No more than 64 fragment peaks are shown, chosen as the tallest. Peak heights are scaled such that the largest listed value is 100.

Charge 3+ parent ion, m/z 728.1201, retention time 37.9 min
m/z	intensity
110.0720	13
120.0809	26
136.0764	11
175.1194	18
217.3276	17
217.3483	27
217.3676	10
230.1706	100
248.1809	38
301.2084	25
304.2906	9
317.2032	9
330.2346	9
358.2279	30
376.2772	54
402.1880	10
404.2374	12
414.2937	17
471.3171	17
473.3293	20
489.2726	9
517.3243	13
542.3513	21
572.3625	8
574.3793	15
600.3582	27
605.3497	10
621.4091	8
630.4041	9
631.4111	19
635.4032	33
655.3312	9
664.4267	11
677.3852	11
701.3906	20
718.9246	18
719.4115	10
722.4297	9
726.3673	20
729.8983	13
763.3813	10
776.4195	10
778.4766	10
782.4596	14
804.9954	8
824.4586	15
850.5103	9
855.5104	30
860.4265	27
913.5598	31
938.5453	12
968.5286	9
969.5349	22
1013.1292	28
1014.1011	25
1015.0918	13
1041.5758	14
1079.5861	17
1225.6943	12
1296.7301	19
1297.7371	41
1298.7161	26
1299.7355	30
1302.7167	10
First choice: (tmt)-QLALAEGK(tmt)PIETPK(tmt), 99%
Formula: C91[13C]12H175N20[15N]3O27 | Precursor error: +2.0 ppm | Cleavages seen: 8 of 13 | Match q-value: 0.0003 | Protein: Methionine--tRNA ligase, cytoplasmic (Mars1, D3Z941) | Measured neutral mass: 2181.338 Da
Fragment matches:
* 230.1706 = whole tag
* 376.2772 = y1
* 635.4032 = b8^2
* 913.5598 = y6
* 855.5104 = b6
* 358.2279 = b1
* 542.3513 = b3
* 473.3293 = y2
* 471.3171 = b2
* 574.3793 = y3
* 664.4267 = y8^2
* 330.2346 = a1
* 804.9954 = b11^2

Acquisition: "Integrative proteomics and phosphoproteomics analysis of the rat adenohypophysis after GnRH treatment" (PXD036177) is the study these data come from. Species: Rattus norvegicus. Sample details: material: adenohypophysis; multiplexed conditions: negative control and GnRH (gonadorelin) treated. The digestion used trypsin. Acquisition details: instrument Q Exactive HF, fragmentation HCD.